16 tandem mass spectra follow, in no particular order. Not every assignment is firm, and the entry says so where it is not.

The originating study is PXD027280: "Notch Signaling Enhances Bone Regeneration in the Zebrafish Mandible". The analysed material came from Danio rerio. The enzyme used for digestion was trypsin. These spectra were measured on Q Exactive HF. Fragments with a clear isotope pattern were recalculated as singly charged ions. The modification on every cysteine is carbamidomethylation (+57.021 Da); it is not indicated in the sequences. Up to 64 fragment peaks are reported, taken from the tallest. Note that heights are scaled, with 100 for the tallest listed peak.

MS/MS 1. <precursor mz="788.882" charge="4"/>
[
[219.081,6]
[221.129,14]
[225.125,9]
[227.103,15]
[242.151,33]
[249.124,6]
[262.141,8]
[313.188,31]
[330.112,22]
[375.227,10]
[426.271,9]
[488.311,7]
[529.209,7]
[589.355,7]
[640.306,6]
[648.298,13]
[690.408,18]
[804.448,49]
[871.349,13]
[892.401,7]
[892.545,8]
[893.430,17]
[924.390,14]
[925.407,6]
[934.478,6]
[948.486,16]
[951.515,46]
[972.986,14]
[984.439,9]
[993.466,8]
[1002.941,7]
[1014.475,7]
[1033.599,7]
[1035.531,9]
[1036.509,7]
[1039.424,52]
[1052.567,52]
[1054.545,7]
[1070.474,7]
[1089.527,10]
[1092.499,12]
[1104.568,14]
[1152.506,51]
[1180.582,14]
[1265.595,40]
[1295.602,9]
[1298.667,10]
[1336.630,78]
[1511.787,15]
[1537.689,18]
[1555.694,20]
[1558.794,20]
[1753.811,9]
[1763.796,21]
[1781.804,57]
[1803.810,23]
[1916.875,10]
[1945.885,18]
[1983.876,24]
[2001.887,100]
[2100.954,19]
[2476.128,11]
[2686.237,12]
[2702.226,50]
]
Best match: EEEELVERPHGYSPEYGVTFNTTIIDK
Probability correct: 90%
Alternative assignments: none close
Modifications: none
Intensity explained: 39%
From protein: Myomesin 1A (skelemin) (myom1a, A0A8M1NUG4)
Species: Danio rerio
Observed mass: 3151.499 Da
Peak annotations:
- b17, 2001.887
- b15, 1781.804
- y9, 1052.567
- y7, 804.448
- y8, 951.515
- b17-H2O, 1983.876
- b15-H2O, 1763.796
- b13, 1555.694
- b18, 2100.954
- b13-H2O, 1537.689
- y6, 690.408
- b19-H2O++, 1092.499
- y3, 375.227
- y9-NH3, 1035.531
- a15, 1753.811
- y2, 262.141
- y4, 488.311
- b8, 1014.475
- y5, 589.355

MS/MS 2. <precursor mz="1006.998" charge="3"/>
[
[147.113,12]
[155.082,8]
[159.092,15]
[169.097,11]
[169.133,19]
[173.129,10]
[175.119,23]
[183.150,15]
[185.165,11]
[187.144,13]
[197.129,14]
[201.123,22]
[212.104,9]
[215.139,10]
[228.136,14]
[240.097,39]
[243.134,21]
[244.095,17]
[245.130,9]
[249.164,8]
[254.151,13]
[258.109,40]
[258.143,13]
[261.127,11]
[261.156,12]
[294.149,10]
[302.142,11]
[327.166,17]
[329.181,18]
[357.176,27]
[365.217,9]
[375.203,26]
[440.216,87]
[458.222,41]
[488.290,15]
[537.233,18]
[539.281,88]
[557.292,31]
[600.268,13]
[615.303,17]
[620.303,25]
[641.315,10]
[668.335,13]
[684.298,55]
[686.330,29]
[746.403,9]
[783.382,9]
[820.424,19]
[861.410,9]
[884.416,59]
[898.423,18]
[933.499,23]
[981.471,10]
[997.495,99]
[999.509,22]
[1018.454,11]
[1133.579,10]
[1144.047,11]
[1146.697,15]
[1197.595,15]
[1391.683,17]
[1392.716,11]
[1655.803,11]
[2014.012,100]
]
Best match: no peptide assigned
Observed mass: 3017.972 Da

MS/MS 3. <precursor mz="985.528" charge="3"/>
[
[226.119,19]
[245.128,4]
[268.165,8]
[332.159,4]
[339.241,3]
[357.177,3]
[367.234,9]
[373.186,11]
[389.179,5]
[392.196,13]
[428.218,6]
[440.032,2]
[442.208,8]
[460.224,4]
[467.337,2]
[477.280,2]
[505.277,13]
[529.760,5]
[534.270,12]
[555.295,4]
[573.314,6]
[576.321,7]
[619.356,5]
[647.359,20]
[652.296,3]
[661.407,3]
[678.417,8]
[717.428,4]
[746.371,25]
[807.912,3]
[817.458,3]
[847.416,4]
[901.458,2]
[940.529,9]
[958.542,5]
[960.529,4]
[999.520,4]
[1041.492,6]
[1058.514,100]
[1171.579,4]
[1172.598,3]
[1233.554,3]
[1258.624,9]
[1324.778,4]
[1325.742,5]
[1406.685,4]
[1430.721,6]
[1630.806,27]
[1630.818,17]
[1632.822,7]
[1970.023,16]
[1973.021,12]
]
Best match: AAPFFIPTIPGLVPQFSLPNTPSEAQSK
Probability correct: 90%
Alternative assignments: none close
Modifications: none
Intensity explained: 62%
From protein: WD repeat domain 36 (wdr36, A3KPR1)
Species: Danio rerio
Observed mass: 2953.562 Da
Peak annotations:
- y10, 1058.514
- y15, 1630.806
- y7, 746.371
- b6, 647.359
- int PQ, 226.119
- int PFF, 392.196
- b5, 534.270
- int PQF, 373.186
- y12, 1258.624
- int PGLV, 367.234
- b9-H2O, 940.529
- int IPG, 268.165
- y10-NH3, 1041.492
- b9, 958.542
- y10++, 529.760
- b13, 1324.778
- y11, 1171.579
- int PF, 245.128
- y8, 847.416

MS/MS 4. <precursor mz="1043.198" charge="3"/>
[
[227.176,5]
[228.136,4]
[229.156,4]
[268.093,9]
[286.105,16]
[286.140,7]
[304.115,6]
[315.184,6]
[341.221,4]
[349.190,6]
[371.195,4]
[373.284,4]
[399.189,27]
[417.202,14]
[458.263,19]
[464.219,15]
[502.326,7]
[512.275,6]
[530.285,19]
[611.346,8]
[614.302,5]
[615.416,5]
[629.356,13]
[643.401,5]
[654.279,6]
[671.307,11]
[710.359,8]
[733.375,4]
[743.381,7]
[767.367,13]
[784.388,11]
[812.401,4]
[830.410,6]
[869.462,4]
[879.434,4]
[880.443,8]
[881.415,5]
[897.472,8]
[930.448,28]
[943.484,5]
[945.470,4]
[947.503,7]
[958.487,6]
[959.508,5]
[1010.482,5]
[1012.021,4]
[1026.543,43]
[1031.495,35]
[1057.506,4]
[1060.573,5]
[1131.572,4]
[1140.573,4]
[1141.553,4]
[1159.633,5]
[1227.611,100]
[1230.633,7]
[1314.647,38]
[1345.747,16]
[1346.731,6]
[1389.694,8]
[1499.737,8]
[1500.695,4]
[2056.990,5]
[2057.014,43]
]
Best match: DTSILVQWKPPVYTGQSPVTGYFVDMAK
Probability correct: 99%
Alternative assignments: none close
Modifications: none
Intensity explained: 59%
From protein: Myomesin 2a (myom2a, E7EYE1)
Species: Danio rerio
Observed mass: 3126.572 Da
Peak annotations:
- y11, 1227.611
- y19, 2057.014
- y12, 1314.647
- y9, 1031.495
- y8, 930.448
- b4-H2O, 399.189
- b5, 530.285
- b3-H2O, 286.105
- y4, 464.219
- b4, 417.202
- b6, 629.356
- b6-H2O, 611.346
- y6, 710.359
- y14, 1499.737
- y3, 349.190
- b12-H2O, 1346.731
- int WK, 315.184
- b3, 304.115
- b5-H2O, 512.275
- y11++, 614.302
- int IL, 227.176
- b8, 943.484
- int VQ, 228.136
- int LVQ, 341.221

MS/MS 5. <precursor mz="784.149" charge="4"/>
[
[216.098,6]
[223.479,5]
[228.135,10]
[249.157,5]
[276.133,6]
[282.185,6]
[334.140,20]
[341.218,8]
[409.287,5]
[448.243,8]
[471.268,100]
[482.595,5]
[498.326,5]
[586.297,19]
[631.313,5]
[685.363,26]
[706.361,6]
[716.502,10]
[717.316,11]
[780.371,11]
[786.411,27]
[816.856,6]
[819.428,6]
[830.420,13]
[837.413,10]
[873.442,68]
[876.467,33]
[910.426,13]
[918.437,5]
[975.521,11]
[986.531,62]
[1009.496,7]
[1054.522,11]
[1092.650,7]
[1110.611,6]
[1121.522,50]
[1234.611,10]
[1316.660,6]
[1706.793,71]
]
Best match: VTVFQQNQHYAENFIQSIISTVDPAQR
Probability correct: 90%
Alternative assignments: none close
Modifications: none
Intensity explained: 58%
From protein: Phosphoglucomutase-1 (pgm1, Q7SXW7)
Species: Danio rerio
Observed mass: 3132.567 Da
Peak annotations:
- y4, 471.268
- b14, 1706.793
- y8, 873.442
- y9, 986.531
- y7, 786.411
- y6, 685.363
- y5, 586.297
- b13++, 780.371
- b3-H2O, 282.185
- int QS, 216.098
- b11, 1316.660
- int FQ, 276.133

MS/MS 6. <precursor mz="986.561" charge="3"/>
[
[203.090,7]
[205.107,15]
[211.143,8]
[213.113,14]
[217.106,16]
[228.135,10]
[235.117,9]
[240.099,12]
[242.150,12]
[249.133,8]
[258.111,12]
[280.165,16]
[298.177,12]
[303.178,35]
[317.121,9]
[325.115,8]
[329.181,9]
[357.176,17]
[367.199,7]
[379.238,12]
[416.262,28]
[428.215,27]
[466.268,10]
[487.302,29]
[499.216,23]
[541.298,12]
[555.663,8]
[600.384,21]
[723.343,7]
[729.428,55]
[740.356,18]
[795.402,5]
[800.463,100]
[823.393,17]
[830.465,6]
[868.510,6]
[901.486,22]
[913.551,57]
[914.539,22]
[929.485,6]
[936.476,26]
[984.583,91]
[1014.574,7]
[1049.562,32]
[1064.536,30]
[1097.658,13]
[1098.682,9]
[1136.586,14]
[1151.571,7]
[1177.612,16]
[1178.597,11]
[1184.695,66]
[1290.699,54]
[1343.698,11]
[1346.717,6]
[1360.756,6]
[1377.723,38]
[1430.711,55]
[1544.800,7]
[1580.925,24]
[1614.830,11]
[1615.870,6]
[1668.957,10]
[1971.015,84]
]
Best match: LQPGSEQPNIIISPLSVSLALAELALGAR
Probability correct: 99%
Alternative assignments: none close
Modifications: none
Intensity explained: 58%
From protein: Alpha-2-antiplasmin (serpinf2a, F6NQ58)
Species: Danio rerio
Observed mass: 2956.661 Da
Peak annotations:
- y8, 800.463
- y10, 984.583
- y12, 1184.695
- y9, 913.551
- y7, 729.428
- b12, 1290.699
- b13, 1377.723
- y3, 303.178
- b10, 1064.536
- y5, 487.302
- y4, 416.262
- y16, 1580.925
- int PGSEQ, 499.216
- y6, 600.384
- b7, 740.356
- b11, 1177.612
- int ISP-H2O, 280.165
- y11, 1097.658
- b2, 242.150
- int ISP, 298.177
- int EQ, 258.111
- int EQ-H2O, 240.099
- int NI, 228.135
- int PL, 211.143
- b7-NH3, 723.343

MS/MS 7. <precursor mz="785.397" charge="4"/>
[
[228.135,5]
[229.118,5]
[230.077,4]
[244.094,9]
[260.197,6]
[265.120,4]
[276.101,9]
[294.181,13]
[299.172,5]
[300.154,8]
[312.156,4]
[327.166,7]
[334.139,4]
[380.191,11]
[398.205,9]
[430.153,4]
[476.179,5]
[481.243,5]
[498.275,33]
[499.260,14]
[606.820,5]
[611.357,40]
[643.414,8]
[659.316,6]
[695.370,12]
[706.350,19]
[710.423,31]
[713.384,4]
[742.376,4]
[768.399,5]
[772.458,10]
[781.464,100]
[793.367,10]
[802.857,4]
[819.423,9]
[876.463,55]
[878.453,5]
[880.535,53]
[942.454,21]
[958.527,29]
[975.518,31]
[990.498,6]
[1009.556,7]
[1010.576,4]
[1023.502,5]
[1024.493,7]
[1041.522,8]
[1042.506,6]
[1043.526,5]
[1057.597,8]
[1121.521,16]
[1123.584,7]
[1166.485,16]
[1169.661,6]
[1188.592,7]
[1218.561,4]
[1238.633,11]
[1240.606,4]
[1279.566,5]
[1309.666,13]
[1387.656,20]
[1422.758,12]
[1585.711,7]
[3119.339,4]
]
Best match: TGPAATTLNDVM[+15.9949]QAESIIADNEVAVIGFFK
Probability correct: 99%
Alternative assignments: none close
Modifications: oxidation on M12
Intensity explained: 67%
From protein: Protein disulfide-isomerase (p4hb, A0A0R4IPV5)
Species: Danio rerio
Observed mass: 3137.559 Da
Peak annotations:
- y7, 781.464
- y16++, 876.463
- y8, 880.535
- y5, 611.357
- y4, 498.275
- y6, 710.423
- b10, 942.454
- b14, 1387.656
- b6, 499.260
- y12, 1309.666
- y2, 294.181
- b8-H2O, 695.370
- y13, 1422.758
- y11, 1238.633
- b5-H2O, 380.191
- b5, 398.205
- int NE, 244.094
- int M[+15.9949]Q, 276.101
- b11, 1041.522
- int IAD, 300.154
- b4, 327.166
- b11-NH3, 1024.493
- y9, 1009.556
- b16-H2O, 1585.711
- a3, 228.135
- int EV, 229.118
- int NDVM[+15.9949], 476.179
- a4, 299.172
- b11-H2O, 1023.502
- b6-H2O, 481.243
- b8, 713.384
- int ND, 230.077

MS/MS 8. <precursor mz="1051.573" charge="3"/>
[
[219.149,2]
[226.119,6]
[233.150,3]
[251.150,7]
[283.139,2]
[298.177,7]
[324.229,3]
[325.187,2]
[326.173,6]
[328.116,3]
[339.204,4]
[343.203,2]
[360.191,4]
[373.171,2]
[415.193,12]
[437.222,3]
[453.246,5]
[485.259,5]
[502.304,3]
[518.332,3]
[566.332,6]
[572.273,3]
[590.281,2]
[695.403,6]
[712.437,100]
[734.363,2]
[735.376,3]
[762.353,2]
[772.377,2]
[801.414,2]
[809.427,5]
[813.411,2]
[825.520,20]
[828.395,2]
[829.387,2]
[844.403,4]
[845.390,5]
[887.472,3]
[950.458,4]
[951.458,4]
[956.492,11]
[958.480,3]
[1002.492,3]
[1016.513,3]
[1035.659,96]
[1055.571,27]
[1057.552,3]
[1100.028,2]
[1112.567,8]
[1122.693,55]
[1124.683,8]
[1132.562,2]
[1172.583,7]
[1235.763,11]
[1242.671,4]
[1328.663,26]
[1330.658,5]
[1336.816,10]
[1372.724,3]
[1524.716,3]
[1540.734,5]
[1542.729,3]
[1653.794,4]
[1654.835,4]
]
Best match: LHFSPINFVGTDPDLYTLSPIIPLQNLK
Probability correct: 99%
Alternative assignments: none close
Modifications: none
Intensity explained: 78%
From protein: Ryanodine receptor 1 (ryr1b, A0A8M6YTI2)
Species: Danio rerio
Observed mass: 3151.697 Da
Peak annotations:
- y6, 712.437
- y9, 1035.659
- y10, 1122.693
- b9, 1055.571
- b12, 1328.663
- y7, 825.520
- y11, 1235.763
- b8, 956.492
- y12, 1336.816
- b10, 1112.567
- int SPI, 298.177
- b2, 251.150
- int PLQNL, 566.332
- y6-NH3, 695.403
- int PDL, 326.173
- int PLQN, 453.246
- b4, 485.259
- b7, 809.427
- b14, 1540.734
- b17-H2O++, 950.458
- int PLQ, 339.204
- y9++, 518.332
- y4, 502.304
- int PII, 324.229
- int DPD, 328.116
- int PDLYT, 590.281
- int PIN, 325.187
- b14-NH3++, 762.353
- int VGTD, 373.171

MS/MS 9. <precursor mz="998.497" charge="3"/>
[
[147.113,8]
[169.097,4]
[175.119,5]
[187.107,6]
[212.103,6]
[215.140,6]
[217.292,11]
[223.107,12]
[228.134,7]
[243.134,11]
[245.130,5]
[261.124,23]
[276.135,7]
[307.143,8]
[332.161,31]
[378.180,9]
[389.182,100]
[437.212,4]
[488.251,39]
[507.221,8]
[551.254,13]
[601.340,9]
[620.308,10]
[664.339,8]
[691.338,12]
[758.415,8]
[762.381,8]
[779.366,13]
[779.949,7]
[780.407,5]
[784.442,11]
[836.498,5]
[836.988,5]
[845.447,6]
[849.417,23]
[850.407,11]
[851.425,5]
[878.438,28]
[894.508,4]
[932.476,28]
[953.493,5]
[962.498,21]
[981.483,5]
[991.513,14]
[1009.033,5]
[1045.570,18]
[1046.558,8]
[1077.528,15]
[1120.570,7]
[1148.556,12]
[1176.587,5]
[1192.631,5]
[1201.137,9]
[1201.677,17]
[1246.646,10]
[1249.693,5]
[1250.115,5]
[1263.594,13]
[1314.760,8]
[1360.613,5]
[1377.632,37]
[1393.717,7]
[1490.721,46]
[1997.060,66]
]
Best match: unidentified
Observed mass: 2992.469 Da

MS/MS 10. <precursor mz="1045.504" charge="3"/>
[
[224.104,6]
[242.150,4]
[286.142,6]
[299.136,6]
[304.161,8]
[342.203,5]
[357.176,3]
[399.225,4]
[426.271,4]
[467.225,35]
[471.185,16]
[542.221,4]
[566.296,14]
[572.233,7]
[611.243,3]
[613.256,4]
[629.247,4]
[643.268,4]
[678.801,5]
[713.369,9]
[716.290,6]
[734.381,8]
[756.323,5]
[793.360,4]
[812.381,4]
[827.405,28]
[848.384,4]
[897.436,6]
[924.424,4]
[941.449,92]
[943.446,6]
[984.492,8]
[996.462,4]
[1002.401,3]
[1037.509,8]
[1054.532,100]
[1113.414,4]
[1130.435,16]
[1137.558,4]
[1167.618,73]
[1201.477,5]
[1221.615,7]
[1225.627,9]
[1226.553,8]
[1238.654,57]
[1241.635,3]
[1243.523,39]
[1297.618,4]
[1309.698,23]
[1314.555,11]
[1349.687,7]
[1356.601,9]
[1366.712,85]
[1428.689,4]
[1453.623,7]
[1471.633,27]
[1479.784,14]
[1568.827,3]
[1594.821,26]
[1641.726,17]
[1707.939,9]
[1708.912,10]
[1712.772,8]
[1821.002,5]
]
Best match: [+42.0106]-AAPSGGGDTGSGNDQILDLGAALLNNFVYER
Probability correct: 99%
Alternative assignments: none close
Modifications: acetylation on the N-terminus
Intensity explained: 70%
From protein: Apoptosis regulator BAX (baxa, Q9I9N4)
Species: Danio rerio
Observed mass: 3133.490 Da
Peak annotations:
- y8, 1054.532
- y7, 941.449
- y12, 1366.712
- y9, 1167.618
- y10, 1238.654
- y3, 467.225
- y6, 827.405
- y14, 1594.821
- y11, 1309.698
- int PSGGGD, 471.185
- y13, 1479.784
- y4, 566.296
- y5, 713.369
- y15, 1707.939
- y2, 304.161
- y8-NH3, 1037.509
- y10-NH3, 1221.615
- y12-NH3, 1349.687
- int PSGG, 299.136
- int DLG, 286.142
- y16, 1821.002
- b9, 756.323
- int ILD, 342.203
- y7-NH3, 924.424
- int LDLG, 399.225
- int QI, 242.150
- int DQI, 357.176

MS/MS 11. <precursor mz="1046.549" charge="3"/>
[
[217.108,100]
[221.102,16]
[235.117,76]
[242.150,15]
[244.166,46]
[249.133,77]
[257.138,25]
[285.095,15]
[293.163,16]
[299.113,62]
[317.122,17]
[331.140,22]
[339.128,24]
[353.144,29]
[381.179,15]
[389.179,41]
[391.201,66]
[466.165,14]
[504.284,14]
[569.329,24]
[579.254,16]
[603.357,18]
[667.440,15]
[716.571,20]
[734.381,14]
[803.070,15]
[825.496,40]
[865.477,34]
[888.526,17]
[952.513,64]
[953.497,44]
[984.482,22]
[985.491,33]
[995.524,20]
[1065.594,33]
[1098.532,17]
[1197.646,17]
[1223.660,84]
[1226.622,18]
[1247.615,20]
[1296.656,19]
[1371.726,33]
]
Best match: GLIDGITEADLVEALQEFGTISYVVLM[+15.9949]PK
Probability correct: 80%
Alternative assignments: GLVDGVLESDIVEALQEFGTISYVVLM[+15.9949]PK, probability 10%
More than one peptide fits the precursor and some of the fragments.
Observed mass: 3136.625 Da
Peak annotations for the first candidate:
- y11, 1223.660
- y3, 391.201
- y8, 952.513
- y2, 244.166
- y7, 865.477
- b10, 985.491
- y9, 1065.594
- b6, 569.329
- y5, 603.357
- b12, 1197.646
- y4, 504.284

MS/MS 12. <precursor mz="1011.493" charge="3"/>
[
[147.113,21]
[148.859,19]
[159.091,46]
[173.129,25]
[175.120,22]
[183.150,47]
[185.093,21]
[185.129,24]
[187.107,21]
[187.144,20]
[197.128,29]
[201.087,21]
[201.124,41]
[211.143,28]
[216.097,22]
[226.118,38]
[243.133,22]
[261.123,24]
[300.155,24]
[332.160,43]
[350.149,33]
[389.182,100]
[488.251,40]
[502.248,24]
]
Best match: no confident match
Observed mass: 3031.457 Da

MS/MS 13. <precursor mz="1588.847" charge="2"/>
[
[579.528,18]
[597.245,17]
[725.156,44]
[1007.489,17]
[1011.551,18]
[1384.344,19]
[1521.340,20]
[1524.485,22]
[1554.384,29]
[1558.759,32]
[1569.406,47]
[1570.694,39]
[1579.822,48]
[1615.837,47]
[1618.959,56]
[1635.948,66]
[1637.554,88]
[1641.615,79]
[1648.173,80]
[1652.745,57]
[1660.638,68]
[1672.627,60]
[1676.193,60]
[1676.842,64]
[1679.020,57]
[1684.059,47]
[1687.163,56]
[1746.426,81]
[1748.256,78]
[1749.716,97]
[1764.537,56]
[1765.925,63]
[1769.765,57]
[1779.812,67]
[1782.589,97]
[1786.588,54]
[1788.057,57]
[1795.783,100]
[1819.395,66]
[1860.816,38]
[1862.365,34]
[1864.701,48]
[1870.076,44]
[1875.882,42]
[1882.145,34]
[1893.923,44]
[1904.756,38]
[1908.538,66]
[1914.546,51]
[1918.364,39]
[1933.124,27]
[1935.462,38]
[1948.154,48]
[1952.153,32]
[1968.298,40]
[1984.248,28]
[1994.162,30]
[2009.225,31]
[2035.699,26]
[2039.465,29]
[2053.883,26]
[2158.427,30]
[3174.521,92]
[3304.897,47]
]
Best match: no confident match
Observed mass: 3175.679 Da

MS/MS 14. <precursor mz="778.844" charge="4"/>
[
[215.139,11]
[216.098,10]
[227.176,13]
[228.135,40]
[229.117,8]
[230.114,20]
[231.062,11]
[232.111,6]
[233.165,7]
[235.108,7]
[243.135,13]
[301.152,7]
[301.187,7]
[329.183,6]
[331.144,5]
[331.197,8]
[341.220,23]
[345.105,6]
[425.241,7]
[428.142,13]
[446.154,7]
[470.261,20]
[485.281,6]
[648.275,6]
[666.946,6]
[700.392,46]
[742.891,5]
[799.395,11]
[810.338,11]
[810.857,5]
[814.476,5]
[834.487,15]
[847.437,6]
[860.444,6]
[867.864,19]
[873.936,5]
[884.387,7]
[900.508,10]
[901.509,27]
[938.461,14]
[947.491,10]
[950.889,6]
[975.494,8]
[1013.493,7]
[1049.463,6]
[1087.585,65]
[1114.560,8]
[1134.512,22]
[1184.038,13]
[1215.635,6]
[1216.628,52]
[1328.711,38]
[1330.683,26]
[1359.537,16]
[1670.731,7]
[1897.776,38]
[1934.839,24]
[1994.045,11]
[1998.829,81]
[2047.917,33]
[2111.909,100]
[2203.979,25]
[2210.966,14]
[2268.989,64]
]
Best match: DDNTATGAVGVLTYDLFHMQNHM[+15.9949]CTER
Probability correct: 55%
Alternative assignments: DDNTATGAVGVLTYDLFHM[+15.9949]QNHMCTER, probability 35%
These differ only in where the modification sits.
From protein: Bryoporin-like isoform X1 (LOC100534815, A0AC58IAY8)
Species: Danio rerio
Observed mass: 3111.347 Da
Peak annotations for the first candidate:
- y16, 2111.909
- y15, 1998.829
- int GAV, 228.135
- y14, 1897.776
- y16-CH4SO, 2047.917
- y15-CH4SO, 1934.839
- y18++, 1134.512
- int ATG, 230.114
- y13++, 867.864
- y10, 1359.537
- y17, 2210.966
- b4-H2O, 428.142
- y19++, 1184.038
- y12++, 810.338
- b2, 231.062
- int ATGA, 301.152
- b10-H2O, 884.387
- b4, 446.154
- y15+++, 666.946
- int TGAV, 329.183
- y5-CH4SO, 648.275
- b3, 345.105

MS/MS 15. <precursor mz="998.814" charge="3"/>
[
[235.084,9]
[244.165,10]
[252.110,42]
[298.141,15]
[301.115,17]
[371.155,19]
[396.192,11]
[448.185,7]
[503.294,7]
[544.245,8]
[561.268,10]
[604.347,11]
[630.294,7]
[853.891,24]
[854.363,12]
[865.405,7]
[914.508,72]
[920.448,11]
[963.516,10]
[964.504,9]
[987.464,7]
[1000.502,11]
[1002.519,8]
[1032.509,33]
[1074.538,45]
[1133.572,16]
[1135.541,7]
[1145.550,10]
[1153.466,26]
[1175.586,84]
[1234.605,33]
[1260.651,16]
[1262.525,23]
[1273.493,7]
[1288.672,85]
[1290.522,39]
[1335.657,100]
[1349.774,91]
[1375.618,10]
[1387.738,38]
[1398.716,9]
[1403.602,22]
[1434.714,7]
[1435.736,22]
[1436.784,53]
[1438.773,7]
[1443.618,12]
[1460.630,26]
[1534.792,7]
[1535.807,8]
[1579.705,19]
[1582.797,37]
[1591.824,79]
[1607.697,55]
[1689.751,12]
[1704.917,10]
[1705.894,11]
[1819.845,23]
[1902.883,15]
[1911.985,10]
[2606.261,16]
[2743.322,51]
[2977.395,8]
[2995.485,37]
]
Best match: HNHGFMWNEHLGFVLTCPSNLGTGLR
Probability correct: 90%
Alternative assignments: none close
Modifications: only the fixed ones
Intensity explained: 57%
From protein: creatine kinase (ckma, A2BHA3)
Species: Danio rerio
Observed mass: 2993.420 Da
Peak annotations:
- y12, 1288.672
- y11, 1175.586
- y15, 1591.824
- y9, 914.508
- b13, 1607.697
- y24, 2743.322
- y10, 1074.538
- b2, 252.110
- b10, 1290.522
- y13, 1387.738
- b12, 1460.630
- b9, 1153.466
- b14++, 853.891
- a10, 1262.525
- b15, 1819.845
- b11, 1403.602
- a13, 1579.705
- b3-H2O, 371.155
- y23, 2606.261
- b16-H2O, 1902.883
- b14-NH3, 1689.751
- b12-NH3, 1443.618
- a11, 1375.618
- y16, 1704.917
- b2-NH3, 235.084
- y14 M+1, 1535.807
- y5, 503.294
- y14, 1534.792
- b10-NH3, 1273.493

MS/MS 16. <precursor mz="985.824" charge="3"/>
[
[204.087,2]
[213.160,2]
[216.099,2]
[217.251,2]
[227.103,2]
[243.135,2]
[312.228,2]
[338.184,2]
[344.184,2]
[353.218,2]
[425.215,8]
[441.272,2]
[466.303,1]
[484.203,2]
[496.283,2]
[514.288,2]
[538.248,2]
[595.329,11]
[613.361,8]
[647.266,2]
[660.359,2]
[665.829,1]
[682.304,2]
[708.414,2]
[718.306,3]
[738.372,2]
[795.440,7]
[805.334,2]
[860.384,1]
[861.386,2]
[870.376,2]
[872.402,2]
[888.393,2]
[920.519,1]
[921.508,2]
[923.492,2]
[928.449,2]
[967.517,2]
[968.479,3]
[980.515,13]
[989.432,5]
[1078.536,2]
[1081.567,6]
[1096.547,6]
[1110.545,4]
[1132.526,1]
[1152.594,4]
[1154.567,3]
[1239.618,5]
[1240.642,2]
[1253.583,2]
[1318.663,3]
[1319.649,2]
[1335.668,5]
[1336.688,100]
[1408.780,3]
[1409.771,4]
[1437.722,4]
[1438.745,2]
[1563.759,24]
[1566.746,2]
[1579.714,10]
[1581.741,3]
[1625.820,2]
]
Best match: VVLETAPEGAEYASTTPSATGQSLGLSYR
Probability correct: 99%
Alternative assignments: none close
Modifications: none
Intensity explained: 65%
From protein: Pigment epithelium-derived factor precursor (serpinf1, Q66I20)
Species: Danio rerio
Observed mass: 2954.450 Da
Peak annotations:
- y13, 1336.688
- y9, 980.515
- y5, 595.329
- b6, 613.361
- y3, 425.215
- y7, 795.440
- y10, 1081.567
- b11, 1096.547
- y12, 1239.618
- y14, 1437.722
- y11, 1152.594
- y13-H2O, 1318.663
- y8, 923.492
- int QS, 216.099
- y6, 708.414
- y13-NH3, 1319.649
- b11-H2O, 1078.536
- int LE, 243.135
- y16, 1625.820
- b3, 312.228
- b10, 967.517
- int PEGAE, 484.203
- int PEGAEY, 647.266
- y2, 338.184
- int VL, 213.160
- int LET, 344.184
- b4, 441.272
- int PE, 227.103